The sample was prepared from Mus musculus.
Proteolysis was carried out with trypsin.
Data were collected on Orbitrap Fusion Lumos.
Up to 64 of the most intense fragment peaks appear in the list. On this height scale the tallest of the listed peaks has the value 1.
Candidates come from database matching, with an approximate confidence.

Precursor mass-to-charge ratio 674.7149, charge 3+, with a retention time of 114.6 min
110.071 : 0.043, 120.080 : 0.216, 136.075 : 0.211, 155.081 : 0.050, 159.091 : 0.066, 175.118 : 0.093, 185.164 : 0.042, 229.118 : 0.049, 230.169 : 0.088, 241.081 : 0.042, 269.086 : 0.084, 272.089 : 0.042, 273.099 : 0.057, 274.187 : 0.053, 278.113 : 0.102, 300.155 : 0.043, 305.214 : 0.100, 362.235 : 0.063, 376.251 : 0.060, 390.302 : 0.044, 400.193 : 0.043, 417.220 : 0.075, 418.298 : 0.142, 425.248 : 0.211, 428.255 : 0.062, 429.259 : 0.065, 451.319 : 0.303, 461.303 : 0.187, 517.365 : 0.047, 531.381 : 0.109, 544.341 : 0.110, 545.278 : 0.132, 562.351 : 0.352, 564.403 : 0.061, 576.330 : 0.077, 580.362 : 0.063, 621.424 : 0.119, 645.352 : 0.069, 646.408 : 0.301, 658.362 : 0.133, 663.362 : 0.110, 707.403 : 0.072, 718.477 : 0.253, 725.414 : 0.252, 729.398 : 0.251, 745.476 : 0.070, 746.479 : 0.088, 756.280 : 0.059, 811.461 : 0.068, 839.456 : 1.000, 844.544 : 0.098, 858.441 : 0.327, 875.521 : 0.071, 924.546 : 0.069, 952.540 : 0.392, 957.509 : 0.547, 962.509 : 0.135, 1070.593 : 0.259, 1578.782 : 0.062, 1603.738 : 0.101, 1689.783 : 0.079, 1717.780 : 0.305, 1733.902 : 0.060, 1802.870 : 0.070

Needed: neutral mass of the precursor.
The calculation (m/z − 1.00728) × 3 returns 2021.123 Da.

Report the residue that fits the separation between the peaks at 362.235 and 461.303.
The gap amounts to 99.068; the matching residue is valine (V) at residue mass 99.068.

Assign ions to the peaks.
y_1: 175.118
y_3: 417.220
y_4: 545.278
y_5: 658.362
y_6: 729.398
y_7: 858.441
y_8: 957.509
y_9: 1070.593
b_1: 362.235
b_2: 461.303
b_3: 562.351
b_4: 725.414
b_5: 839.456
b_6: 952.540
y_3-NH3: 400.193
b_3-H2O: 544.341
b_4-H2O: 707.403
a_5: 811.461
a_6: 924.546
internal VE: 229.118
internal YN: 278.113
internal VEA: 300.155
immonium Y: 136.075
tag ion: 305.214

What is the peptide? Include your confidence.
[+304.2071]-GVTYNIIVEALQNQR
Confidence in the match: 99%

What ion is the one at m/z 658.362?
m/z 658.362, ion y_5, the last 5 residues (LQNQR), charge 1+.

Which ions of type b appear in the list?
b1, b2, b3, b4, b5 and b6.